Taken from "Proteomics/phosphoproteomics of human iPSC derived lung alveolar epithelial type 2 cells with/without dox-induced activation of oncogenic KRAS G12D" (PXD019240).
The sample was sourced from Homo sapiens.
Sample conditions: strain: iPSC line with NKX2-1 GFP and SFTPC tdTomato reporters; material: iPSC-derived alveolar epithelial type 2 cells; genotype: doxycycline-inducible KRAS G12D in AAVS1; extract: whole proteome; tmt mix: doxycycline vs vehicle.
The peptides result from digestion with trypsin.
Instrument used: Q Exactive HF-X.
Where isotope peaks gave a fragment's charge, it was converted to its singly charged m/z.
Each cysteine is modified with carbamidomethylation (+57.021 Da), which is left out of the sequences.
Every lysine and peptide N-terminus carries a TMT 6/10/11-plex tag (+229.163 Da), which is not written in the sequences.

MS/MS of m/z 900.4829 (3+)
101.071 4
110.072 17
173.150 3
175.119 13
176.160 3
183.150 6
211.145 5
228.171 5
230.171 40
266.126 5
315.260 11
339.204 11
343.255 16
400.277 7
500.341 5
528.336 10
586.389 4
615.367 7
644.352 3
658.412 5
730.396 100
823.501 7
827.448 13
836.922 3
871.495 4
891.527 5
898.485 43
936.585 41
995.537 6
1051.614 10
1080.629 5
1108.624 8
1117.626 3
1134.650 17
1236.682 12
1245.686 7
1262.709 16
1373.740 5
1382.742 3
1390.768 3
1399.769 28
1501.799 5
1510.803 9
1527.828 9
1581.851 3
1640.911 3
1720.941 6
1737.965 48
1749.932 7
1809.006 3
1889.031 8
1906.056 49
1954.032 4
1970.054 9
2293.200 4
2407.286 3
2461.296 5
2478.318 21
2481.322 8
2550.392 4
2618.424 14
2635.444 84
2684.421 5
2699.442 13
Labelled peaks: y1+ +R = 175.119, y4+ +YQK = 823.501, y5+ +I = 936.585, y6+ +D = 1051.614, y14+ = 1970.054, b1+ +L = 343.255, b2+ +G = 400.277, b3+ +Q = 528.336, b4+ +S = 615.367, b5+ +D = 730.396, b6+ +P = 827.448, b7+ +A = 898.485, b8+ +P = 995.537, b9+ +L = 1108.624, b10+ +Q = 1236.682, b11+ +H = 1373.740, b12+ +Q = 1501.799, y7-CH4SO+ = 1134.650, y8-CH4SO+ = 1262.709, y9-CH4SO+ = 1399.769, y10-CH4SO+ = 1527.828, y11-CH4SO+ = 1640.911, y12-CH4SO+ = 1737.965, y13-CH4SO+ = 1809.006, y14-CH4SO+ = 1906.056, y18-CH4SO+ = 2293.200, a1+ = 315.260, a3+ = 500.341, a9+ = 1080.629, p+ = 2699.442, internal PL-CO = 183.150, internal PL = 211.145, internal QH = 266.126, internal PLQ = 339.204, internal PAPLQH = 644.352, imm Q = 101.071, imm H = 110.072, tag ion = 230.171
Possible sequences:
- LGQSDPAPLQHQM[+15.9949]DIYQKR (very high)
Matched intensity: 73%
Backbone bonds with an ion: 16 of 18
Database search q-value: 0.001
Species: Homo sapiens
Precursor neutral mass: 2698.427 Da